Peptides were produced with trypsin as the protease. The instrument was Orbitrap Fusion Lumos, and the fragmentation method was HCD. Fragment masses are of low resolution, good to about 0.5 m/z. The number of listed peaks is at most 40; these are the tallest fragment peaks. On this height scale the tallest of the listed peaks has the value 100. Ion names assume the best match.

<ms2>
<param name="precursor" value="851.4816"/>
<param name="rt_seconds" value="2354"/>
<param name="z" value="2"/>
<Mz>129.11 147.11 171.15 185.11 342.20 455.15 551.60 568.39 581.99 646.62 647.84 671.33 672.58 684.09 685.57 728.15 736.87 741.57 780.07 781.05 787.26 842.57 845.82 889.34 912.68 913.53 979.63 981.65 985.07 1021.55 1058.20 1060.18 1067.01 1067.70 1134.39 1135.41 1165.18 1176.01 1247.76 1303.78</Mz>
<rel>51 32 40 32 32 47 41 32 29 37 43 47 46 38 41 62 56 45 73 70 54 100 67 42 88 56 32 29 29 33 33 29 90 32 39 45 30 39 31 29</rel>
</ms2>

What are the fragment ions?
y1 +K 147.11, y8 1021.55, y9 +L 1134.39, y10 +L 1247.76, b3 +IVE 342.20, b4 +I 455.15, b5 +L 568.39, a2 185.11, precursor-H2O^2 842.57

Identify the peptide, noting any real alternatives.
IVEILLMKDRETNK (0.99)

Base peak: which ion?
m/z 842.57 is identified as precursor-H2O^2, representing the whole peptide after loss of water.

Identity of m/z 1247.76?
The ion observed at m/z 1247.76 is y10. It represents the last 10 residues (LLMKDRETNK), charge 1+.